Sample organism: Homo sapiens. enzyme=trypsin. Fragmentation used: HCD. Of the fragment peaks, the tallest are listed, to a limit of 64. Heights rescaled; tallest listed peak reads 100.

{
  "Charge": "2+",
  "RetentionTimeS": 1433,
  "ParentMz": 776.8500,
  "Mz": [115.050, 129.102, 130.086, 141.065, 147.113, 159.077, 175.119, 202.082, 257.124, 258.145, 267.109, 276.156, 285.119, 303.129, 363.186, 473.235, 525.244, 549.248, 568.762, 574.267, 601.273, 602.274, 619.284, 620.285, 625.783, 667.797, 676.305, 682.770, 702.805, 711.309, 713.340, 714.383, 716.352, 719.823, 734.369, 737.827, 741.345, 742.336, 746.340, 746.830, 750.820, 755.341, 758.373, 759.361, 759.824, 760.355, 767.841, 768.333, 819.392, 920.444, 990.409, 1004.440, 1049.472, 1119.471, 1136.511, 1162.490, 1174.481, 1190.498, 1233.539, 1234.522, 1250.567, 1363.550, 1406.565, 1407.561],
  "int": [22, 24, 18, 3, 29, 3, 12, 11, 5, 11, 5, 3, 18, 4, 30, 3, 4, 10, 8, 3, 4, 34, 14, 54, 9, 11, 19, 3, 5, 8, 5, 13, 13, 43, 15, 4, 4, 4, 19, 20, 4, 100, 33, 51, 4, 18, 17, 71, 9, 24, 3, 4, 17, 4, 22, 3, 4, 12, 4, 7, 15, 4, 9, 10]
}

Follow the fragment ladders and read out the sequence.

The neutral mass is 1551.685 Da for the 2+ precursor at m/z 776.8500.

y series, reading in from the C-terminus, initial value water plus a proton (19.018):
y1 147.113: +128.095 = K
y2 276.156: +129.043 = E
y3 363.186: +87.030 = S
y ion 549.248: +186.062 = a mass that would fit W, or A + D, or E + G
y ion 819.392: +270.144 = a mass that would fit N + R
y ion 920.444: +101.052 = T
y ion 1049.472: +129.028 = E
y ion 1136.511: +87.039 = S
y ion 1250.567: +114.056 = N
From the final y ion to the full peptide (MH+): 302.13 = a gap that this step does not resolve

Stepping through the b ions from the N-terminus, beginning from a proton (1.007):
b ion 115.050: +114.043 = a gap consistent with N, or G + G
b ion 202.082: +87.032 = S
b ion 303.129: +101.047 = T
b ion 1004.440: +701.311 = a gap that this step does not resolve
b ion 1190.498: +186.058 = a mass that would fit A + D, or E + G
b ion 1406.565: +216.067 = a mass that would fit D + T, or E + S
What is left from the last b ion to MH+ less water: 128.12 = K

Combined: [114.043]STNSET[270.144][186.058]SEK. These steps give only the mass of each gap.

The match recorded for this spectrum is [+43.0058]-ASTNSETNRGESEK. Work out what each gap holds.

114.043 Da is [+43.0058]-A, whose residues add up to 114.043.
270.144 Da is NR, whose residues add up to 270.144.
186.058 Da is GE, whose residues add up to 186.064.
Calculated mass 1551.676 Da; observed 1551.685 Da.

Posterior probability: 0.99
Peak assignments: 147.113 y1; 276.156 y2; 363.186 y3; 549.248 y5; 819.392 y7; 920.444 y8; 1049.472 y9; 525.244 y9^2+; 1136.511 y10; 568.762 y10^2+; 1250.567 y11; 625.783 y11^2+; 676.305 y12^2+; 719.823 y13^2+; 115.050 b1; 202.082 b2; 303.129 b3; 1004.440 b9; 1190.498 b11; 1406.565 b13; 129.102 y1-H2O; 130.086 y1-NH3; 258.145 y2-H2O; 1119.471 y10-NH3; 1233.539 y11-NH3; 667.797 y12-NH3^2+; 711.309 y13-NH3^2+; 285.119 b3-H2O; 767.841 precursor-H2O^2+; 768.333 precursor-NH3^2+; 1407.561 b13 13C